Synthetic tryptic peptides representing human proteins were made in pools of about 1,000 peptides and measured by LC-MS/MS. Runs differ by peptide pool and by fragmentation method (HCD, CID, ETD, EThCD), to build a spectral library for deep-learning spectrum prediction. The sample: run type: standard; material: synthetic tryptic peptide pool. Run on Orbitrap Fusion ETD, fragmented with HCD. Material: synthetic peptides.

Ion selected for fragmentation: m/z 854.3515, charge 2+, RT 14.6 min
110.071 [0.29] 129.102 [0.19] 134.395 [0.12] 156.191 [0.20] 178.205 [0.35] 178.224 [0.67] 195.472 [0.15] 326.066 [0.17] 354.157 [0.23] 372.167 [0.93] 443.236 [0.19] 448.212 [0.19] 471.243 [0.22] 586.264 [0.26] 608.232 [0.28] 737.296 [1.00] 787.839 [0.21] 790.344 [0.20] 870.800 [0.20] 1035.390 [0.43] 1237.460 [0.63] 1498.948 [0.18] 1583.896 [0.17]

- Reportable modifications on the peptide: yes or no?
  Yes, specifically carbamidomethylation on C11.

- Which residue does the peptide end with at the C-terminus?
  That is aspartate (D).

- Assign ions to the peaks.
  - 448.212: y4
- 608.232: y5
- 737.296: y6
- 1035.390: y9
- 1237.460: y11
- 372.167: b3
- 471.243: b4
- 586.264: b5
- 787.839: b14(2+)
- 354.157: b3-18
- 443.236: a4
- 110.071: immonium H

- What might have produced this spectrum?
  FSHVDSPNSEC(cam)KGED
Confidence: 0.99

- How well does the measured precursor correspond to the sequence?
  m/z (calc) = 854.3494; error = +2.5 ppm.

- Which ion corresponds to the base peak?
  Ion: y6. m/z: 737.296. Corresponds to the last 6 residues (ECKGED), charge 1+.